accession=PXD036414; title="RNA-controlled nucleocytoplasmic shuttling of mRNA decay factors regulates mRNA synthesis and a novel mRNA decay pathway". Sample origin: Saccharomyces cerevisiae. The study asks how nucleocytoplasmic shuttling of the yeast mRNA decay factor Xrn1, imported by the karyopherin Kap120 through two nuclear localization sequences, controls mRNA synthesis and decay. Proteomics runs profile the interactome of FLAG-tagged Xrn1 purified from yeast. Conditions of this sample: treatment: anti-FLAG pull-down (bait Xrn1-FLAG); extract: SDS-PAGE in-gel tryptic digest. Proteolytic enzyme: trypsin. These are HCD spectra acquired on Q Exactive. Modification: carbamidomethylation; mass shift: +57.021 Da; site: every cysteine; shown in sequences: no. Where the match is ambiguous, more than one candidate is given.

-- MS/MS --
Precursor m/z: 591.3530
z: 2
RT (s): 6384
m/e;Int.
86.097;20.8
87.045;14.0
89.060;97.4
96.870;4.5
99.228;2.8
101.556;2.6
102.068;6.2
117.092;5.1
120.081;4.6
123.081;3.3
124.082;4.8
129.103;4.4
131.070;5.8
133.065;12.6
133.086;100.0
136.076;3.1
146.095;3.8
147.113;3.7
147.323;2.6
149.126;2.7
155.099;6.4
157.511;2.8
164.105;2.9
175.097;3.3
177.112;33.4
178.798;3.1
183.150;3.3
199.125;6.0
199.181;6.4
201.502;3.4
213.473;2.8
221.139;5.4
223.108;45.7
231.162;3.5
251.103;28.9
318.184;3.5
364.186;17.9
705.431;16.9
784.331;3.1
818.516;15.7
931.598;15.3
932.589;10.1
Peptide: SYLLLFNAIK
Confidence: very likely
Competing matches: -
Calculated monoisotopic mass: 1180.6856 Da
Precursor mass error: +4.9 ppm
Bond coverage: 4 of 9
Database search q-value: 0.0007
Protein's organism: Saccharomyces cerevisiae
Neutral mass: 1180.691 Da
Explained peaks:
86.097: Imm-L/I
120.081: Imm-F
129.103: y1-18
136.076: Imm-Y
147.113: y1
223.108: a2
251.103: b2
364.186: b3
705.431: y6
818.516: y7
931.598: y8